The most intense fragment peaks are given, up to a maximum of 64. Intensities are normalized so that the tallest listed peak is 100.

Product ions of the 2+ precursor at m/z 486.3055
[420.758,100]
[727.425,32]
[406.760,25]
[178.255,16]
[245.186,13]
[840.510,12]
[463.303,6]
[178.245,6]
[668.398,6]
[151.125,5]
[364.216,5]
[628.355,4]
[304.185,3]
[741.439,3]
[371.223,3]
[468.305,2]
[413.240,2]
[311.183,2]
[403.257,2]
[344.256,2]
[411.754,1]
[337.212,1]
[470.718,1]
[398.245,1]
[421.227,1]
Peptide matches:
* GPRAVFVLL - 0.99
Elemental formula: C47H78N12O10 | Theoretical neutral mass: 970.5964 Da | Precursor error: +0.1 ppm | Backbone bonds with an ion: 4 of 8 | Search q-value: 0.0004 | From protein: Transcription factor E3 (TFE3, P19532) | Residues: 18-26 | Protein's organism: Homo sapiens | Measured neutral mass: 970.596 Da | Order not shown by the fragments: G1-R3, A4-F6
Peaks accounted for: 245.19 is y2, 311.18 is b3, 344.26 is y3, 364.22 is b7++, 411.75 is b8-H2O++, 420.76 is b8++, 628.36 is b6, 727.43 is b7, 840.51 is b8

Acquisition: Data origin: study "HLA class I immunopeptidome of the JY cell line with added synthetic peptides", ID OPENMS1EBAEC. Sample organism: Homo sapiens. HLA class I peptides from JY cells, spiked with synthetic peptides; DDA LC-MS/MS with precursor range 400-650 m/z. Sample conditions: strain: JY cell line. Undigested sample; no protease applied. Spectra were acquired by CID fragmentation.